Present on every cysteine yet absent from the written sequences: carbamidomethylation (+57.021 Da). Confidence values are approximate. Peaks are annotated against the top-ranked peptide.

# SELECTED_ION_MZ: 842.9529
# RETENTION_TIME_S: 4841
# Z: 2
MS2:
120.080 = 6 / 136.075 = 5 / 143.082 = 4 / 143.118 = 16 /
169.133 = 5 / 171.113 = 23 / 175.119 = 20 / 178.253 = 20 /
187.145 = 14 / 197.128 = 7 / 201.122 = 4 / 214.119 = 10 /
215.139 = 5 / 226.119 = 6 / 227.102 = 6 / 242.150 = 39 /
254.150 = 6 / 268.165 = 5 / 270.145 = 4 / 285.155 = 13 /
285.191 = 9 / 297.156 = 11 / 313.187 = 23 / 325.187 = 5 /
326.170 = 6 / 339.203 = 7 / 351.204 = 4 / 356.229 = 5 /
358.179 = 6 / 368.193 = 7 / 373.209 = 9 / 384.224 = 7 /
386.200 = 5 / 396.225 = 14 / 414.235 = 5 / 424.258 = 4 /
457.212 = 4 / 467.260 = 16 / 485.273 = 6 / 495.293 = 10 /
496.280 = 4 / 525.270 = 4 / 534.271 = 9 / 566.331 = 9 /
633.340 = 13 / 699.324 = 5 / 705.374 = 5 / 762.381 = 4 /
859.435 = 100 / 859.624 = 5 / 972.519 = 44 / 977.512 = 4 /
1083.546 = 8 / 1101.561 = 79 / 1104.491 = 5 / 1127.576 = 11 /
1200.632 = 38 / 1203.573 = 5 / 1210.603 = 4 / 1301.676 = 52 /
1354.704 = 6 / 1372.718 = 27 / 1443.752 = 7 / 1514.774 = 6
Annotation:
mz,ion
175.12,y1
534.27,y4
633.34,y5
762.38,y6
859.44,y7
972.52,y8
1101.56,y9
1200.63,y10
1301.68,y11
1372.72,y12
1443.75,y13
171.11,b2
242.15,b3
313.19,b4
384.22,b5
485.27,b6
386.20,y3-NH3
1083.55,y9-H2O
1354.70,y12-H2O
467.26,b6-H2O
566.33,b7-H2O
143.12,a2
285.19,a4
356.23,a5
143.08,int AA
201.12,int TV
214.12,int AAA
227.10,int PE
326.17,int PEV
457.21,int PEVM
Best candidate: AVAAATVELPEVMVER
Confidence: 0.99
Elemental formula: C73H125N19O24S
Calculated mass: 1683.8866 Da
Precursor mass error: +2.8 ppm
Matched intensity: 72%
Bond coverage: 12 of 15
Measured neutral mass: 1683.891 Da
Residues the ladder does not order: A1-V2, M13-E15

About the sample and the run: The sample was obtained from Moorella thermoacetica ATCC 39073. Proteomics of the Moorella thermoacetica-CdS photosynthetic biohybrid system, aiming to clarify electron transport, CO2 fixation and energy production. Sample conditions: strain: ATCC 39073. The protease here was trypsin. Tandem mass spectra were obtained on Orbitrap Fusion Lumos by means of HCD fragmentation.